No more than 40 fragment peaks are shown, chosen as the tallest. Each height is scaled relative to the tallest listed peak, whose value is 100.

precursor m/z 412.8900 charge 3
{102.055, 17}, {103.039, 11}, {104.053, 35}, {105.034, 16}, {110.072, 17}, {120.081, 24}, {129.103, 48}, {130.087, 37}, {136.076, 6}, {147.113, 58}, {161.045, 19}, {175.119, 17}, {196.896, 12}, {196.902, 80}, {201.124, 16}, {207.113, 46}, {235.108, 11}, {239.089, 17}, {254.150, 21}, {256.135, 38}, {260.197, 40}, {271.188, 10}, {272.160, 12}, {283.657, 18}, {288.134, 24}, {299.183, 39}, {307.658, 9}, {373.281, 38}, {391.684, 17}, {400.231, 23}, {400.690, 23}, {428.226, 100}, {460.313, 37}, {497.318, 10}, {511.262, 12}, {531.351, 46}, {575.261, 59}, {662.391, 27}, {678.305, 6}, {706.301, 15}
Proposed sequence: RAAEM(ox)MASLLK
Estimated confidence: very strong, 99%
Other contenders: none found
Mods: oxidation on M5
Elemental formula: C51H93N15O16S2
Calculated monoisotopic mass: 1235.6366 Da
Precursor error: +9.3 ppm
Share of listed intensity explained: 65%
Backbone bonds with an ion: 8 of 10
Protein: Kinesin-1 heavy chain (KIF5B, P33176)
Protein positions: 550-560
Residues the ladder does not order: R1-A3
Fragment assignments:
imm. E: 102.055
imm. M: 104.053
y1-H2O: 129.103
y1-NH3: 130.087
y1: 147.113
internal SL: 201.124
internal ASL-H2O: 254.150
y2: 260.197
a3: 271.188
internal ASL: 272.160
b5^2: 288.134
b3: 299.183
y3: 373.281
a4: 400.231
b4: 428.226
y4: 460.313
b5-CH4SO: 511.262
y5: 531.351
b5: 575.261
y6: 662.391
a6: 678.305
b6: 706.301

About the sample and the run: organism=Homo sapiens. Recorded for this sample: strain: HEK293; material: cells; fraction: 07. Proteolysis: trypsin. The peptide ions were fragmented by HCD.